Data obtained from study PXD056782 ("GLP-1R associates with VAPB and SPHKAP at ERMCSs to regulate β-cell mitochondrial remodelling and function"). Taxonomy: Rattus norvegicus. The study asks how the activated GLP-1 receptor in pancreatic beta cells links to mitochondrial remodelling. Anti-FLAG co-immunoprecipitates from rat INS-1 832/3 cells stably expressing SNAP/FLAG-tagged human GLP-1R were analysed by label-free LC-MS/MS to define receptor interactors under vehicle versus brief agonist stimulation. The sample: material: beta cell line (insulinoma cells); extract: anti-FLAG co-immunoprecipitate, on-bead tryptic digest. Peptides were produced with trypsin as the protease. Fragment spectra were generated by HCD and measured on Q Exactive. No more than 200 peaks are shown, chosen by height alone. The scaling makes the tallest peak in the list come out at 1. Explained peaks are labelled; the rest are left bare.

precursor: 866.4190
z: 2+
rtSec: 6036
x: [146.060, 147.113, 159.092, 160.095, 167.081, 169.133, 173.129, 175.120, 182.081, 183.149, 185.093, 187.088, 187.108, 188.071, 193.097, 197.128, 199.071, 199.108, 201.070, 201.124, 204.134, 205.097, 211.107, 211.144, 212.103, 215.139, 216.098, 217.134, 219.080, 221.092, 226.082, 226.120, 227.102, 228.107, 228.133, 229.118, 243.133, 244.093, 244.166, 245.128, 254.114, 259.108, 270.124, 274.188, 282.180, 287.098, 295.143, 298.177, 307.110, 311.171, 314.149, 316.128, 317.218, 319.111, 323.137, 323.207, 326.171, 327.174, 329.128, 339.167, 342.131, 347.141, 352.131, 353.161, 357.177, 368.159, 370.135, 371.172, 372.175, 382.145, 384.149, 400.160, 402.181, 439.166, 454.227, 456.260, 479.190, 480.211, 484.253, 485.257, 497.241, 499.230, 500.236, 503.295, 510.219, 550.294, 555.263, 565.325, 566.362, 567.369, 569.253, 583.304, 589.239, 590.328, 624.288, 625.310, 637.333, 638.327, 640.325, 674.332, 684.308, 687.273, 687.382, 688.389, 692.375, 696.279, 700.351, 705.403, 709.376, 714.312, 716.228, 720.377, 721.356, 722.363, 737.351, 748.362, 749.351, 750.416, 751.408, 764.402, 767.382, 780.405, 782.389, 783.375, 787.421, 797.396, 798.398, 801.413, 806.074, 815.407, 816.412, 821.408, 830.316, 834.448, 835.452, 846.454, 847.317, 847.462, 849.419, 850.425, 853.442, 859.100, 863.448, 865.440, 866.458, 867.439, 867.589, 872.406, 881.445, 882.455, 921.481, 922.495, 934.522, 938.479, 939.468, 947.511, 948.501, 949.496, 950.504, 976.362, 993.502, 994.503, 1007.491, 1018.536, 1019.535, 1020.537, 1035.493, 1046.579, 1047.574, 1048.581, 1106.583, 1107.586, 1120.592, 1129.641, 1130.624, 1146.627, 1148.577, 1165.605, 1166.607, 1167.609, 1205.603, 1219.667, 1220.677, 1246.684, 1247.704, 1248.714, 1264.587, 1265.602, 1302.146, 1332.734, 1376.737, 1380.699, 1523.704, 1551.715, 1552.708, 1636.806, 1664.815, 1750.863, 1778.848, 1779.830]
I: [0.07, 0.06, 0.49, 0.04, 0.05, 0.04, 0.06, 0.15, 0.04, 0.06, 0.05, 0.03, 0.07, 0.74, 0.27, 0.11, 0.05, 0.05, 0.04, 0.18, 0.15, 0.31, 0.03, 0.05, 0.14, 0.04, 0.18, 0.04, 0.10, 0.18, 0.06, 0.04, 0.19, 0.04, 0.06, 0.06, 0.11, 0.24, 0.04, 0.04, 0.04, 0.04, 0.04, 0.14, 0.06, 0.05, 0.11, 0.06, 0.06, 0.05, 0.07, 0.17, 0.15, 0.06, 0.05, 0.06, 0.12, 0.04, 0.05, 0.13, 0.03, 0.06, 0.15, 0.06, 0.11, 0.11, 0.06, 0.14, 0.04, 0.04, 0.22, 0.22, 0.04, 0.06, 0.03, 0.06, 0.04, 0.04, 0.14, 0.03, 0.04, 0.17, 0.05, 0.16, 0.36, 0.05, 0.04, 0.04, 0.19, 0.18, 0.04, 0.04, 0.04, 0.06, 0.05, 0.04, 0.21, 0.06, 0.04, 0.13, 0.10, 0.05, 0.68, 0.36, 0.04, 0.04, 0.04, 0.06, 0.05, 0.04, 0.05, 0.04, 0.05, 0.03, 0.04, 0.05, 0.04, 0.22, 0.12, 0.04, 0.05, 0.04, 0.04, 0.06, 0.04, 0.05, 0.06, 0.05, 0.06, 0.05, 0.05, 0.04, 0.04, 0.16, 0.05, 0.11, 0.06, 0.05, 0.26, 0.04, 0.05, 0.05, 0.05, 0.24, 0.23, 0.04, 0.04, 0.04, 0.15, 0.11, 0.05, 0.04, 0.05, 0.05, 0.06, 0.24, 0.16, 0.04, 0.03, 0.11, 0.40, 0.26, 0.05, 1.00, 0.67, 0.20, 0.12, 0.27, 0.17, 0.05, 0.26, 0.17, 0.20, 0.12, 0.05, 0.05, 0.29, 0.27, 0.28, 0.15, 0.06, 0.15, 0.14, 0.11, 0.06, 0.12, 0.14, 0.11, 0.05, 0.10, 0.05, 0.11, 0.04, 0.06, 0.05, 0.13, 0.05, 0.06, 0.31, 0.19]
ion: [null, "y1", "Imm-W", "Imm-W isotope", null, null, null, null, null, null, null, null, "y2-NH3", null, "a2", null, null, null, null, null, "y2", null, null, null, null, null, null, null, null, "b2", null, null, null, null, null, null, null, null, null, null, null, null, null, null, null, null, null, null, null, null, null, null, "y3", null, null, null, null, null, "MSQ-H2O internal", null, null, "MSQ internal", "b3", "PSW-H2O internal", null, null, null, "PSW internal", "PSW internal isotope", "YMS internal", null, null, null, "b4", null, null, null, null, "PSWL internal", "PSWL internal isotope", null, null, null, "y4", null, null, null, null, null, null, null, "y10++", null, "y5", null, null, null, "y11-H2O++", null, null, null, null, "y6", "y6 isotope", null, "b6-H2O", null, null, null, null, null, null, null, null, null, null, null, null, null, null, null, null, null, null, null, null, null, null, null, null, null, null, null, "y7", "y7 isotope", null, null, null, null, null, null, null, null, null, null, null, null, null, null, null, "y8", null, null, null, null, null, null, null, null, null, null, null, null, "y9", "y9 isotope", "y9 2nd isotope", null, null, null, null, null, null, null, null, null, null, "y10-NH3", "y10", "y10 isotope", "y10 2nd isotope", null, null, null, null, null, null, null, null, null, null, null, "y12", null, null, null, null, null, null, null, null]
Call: GYMSQFPSFPSWLGK
Assignment confidence: 90%
Elemental formula: C83H114N18O21S | Mass error: +6.2 ppm | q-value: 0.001 | Protein: Replication factor C subunit 1 (Rfc1, A6JDF1) | Taxon: Rattus norvegicus | Neutral mass: 1730.823 Da
Probable co-eluting peptide: FDHVPLATPNGDILIQDLSFEVR [z=3] - y1 175.12, y2 274.19, b3 400.16, b4 499.23, y4 550.29, y5 637.33, y6 750.42, b7 780.41, y7 865.44, b8 881.45, y8 993.50, y9 1106.58, y10 1219.67, b12 1264.59